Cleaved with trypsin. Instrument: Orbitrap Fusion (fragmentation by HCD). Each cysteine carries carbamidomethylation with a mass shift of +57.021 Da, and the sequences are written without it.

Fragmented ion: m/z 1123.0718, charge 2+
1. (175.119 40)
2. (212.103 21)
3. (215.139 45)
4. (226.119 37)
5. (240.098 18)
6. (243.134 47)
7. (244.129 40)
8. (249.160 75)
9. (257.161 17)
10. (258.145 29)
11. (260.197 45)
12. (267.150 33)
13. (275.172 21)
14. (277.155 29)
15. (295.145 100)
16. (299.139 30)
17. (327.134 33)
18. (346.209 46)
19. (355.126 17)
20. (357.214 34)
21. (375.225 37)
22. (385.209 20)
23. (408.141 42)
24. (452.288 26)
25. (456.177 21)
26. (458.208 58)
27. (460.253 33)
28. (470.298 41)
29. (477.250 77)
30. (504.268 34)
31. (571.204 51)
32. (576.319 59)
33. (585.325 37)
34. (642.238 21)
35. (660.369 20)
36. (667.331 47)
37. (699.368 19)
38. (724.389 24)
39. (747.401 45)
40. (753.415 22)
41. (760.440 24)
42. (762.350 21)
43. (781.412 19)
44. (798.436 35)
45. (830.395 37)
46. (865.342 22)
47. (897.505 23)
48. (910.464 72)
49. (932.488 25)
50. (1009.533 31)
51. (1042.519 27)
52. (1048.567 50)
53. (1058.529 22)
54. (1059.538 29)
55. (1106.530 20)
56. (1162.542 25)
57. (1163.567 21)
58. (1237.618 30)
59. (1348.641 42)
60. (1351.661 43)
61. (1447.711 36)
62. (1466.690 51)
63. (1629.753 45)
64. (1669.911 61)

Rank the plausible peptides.
LDKLDNVVSVDDGDAIVMAQK, 99%

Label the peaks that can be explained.
257.16 (y2-H2O), 258.15 (y2-NH3), 275.17 (y2), 346.21 (y3), 357.21 (b3), 452.29 (b4-H2O), 470.30 (b4), 477.25 (y4), 576.32 (y5), 585.33 (b5), 699.37 (b6), 760.44 (y7), 781.41 (b7-NH3), 798.44 (b7), 897.51 (b8), 932.49 (y9), 1162.54 (y11), 1348.64 (y13), 1447.71 (y14)

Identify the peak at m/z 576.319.
m/z 576.319 is due to y5, that is, the last 5 residues (VMAQK), charge 1+.

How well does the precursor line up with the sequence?
Theoretical m/z = 1123.0727, thus error = -0.8 ppm.

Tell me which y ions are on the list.
y2, y3, y4, y5, y7, y9, y11, y13 and y14.

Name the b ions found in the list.
b3, b4, b5, b6, b7 and b8.